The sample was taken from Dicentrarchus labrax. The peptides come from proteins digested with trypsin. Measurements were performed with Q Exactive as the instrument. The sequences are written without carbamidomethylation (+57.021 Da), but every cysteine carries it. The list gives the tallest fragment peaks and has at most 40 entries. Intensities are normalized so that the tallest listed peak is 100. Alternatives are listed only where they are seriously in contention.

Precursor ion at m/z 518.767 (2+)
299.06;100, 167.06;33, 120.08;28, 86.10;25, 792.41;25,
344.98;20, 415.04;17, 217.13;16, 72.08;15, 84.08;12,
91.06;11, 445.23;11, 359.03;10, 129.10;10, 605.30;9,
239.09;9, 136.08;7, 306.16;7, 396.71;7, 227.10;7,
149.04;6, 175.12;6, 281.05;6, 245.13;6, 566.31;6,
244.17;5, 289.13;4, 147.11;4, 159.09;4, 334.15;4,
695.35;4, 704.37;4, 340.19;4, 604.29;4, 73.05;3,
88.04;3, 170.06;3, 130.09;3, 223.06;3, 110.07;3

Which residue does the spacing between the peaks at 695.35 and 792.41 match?
Peak-to-peak difference 97.06; matches proline (P), residue mass 97.05.

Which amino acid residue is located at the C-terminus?
Arginine, written R.

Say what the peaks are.
175.12 → y1 +R
566.31 → y4 +LMF
695.35 → y5 +E
792.41 → y6 +P
396.71 → y6(2+)
445.23 → y7(2+) +P
245.13 → b2 +FP
217.13 → a2
340.19 → int. PEL
86.10 → Imm-L/I
120.08 → Imm-F

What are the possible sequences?
FPPELMFR, probability 0.95

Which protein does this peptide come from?
2-oxoadipate dehydrogenase complex component E1 (A0A8C4IHJ2), residues 243 to 250; number of other genes with the same peptide: 1.

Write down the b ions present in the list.
b2.

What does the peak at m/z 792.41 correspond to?
At m/z 792.41: y6, corresponding to the last 6 residues (PELMFR), charge 1+.

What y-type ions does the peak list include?
y1, y4, y5, y6 and y7.